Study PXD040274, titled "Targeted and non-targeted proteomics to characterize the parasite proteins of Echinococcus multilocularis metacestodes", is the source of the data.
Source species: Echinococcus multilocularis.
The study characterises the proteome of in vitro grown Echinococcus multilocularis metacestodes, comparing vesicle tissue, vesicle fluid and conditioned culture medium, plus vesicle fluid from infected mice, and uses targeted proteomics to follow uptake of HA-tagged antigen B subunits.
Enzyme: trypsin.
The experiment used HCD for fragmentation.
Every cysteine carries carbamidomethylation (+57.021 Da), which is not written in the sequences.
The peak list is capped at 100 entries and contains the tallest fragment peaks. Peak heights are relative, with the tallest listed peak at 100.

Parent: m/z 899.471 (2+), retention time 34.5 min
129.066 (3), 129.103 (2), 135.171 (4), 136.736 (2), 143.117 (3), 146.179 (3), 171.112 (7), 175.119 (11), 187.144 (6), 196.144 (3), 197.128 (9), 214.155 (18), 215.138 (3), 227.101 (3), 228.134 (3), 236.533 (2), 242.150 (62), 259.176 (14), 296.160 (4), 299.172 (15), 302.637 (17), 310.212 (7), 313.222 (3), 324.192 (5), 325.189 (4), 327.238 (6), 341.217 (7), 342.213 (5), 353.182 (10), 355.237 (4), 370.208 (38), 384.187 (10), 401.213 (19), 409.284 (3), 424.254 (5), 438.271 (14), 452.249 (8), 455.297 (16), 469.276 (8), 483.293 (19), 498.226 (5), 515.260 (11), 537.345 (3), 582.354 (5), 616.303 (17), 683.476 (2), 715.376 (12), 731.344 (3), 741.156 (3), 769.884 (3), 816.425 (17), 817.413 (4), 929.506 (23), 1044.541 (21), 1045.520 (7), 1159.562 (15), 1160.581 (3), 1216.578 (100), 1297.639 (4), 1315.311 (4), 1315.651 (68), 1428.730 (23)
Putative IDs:
  AGIQIVGDDLTVTNPER | 99%
Modified residues: none; Formula: C76H128N22O28; Explained intensity: 80%; Backbone bonds with an ion: 14 of 16; Protein match: Enolase (EmuJ_000514200, A0A068Y6F2); Protein positions: 312-328; Taxon: Echinococcus multilocularis; Measured neutral mass: 1796.927 Da
What each peak is:
- 175.119: y1
- 401.213: y3
- 515.260: y4
- 616.303: y5
- 715.376: y6
- 816.425: y7
- 929.506: y8
- 1044.541: y9
- 1159.562: y10
- 1216.578: y11
- 1315.651: y12
- 1428.730: y13
- 129.066: b2
- 242.150: b3
- 370.208: b4
- 483.293: b5
- 582.354: b6
- 384.187: y3-NH3
- 498.226: y4-NH3
- 1297.639: y12-H2O
- 769.884: y14-H2O++
- 353.182: b4-NH3
- 214.155: a3
- 342.213: a4
- 455.297: a5
- 143.117: GI-CO internal
- 171.112: GI internal
- 187.144: LT-CO internal
- 197.128: LT-H2O internal
- 215.138: LT internal
- 227.101: PE internal
- 299.172: GIQ internal
- 341.217: QIV internal